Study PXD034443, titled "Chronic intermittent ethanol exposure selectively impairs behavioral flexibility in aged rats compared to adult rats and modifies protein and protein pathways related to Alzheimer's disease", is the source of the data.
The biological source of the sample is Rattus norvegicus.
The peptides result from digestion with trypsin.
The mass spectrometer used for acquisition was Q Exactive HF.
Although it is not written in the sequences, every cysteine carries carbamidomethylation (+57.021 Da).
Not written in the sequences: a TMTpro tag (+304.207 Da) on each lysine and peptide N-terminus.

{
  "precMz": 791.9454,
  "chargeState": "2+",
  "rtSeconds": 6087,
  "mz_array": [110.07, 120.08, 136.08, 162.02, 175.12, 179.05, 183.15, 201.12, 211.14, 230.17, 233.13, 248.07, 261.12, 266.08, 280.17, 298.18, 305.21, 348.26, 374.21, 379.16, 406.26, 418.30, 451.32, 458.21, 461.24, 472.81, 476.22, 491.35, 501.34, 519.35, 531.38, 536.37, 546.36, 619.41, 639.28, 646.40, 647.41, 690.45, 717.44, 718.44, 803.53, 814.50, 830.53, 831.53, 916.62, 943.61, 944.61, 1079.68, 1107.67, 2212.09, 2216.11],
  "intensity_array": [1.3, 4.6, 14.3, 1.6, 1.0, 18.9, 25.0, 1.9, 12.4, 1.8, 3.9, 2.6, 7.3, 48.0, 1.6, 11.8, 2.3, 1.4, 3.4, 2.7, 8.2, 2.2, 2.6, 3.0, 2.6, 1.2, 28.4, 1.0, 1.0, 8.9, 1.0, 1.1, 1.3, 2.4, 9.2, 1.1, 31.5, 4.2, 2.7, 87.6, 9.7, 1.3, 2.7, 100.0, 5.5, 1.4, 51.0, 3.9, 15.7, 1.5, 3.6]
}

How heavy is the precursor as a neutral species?
Take the m/z, subtract 1.00728, multiply what remains by 2, and you get 1581.876 Da.

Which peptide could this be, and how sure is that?
TLQALIYPISC (firm, 99%)

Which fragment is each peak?
mz,ion
136.08,imm(Y)
179.05,y1
183.15,int PI-CO
201.12,int IS
211.14,int PI
233.13,int YP-CO
248.07,y2-H2O
261.12,int YP
266.08,y2
280.17,int PIS-H2O
298.18,int PIS
305.21,intact tag
374.21,int IYP
379.16,y3
406.26,b1
458.21,y4-H2O
461.24,int YPIS
476.22,y4
491.35,a2
501.34,b2-H2O
519.35,b2
619.41,a3
639.28,y5
647.41,b3
690.45,a4
718.44,b4
803.53,a5
814.50,b5-NH3
831.53,b5
916.62,a6
944.61,b6
1079.68,a7
1107.67,b7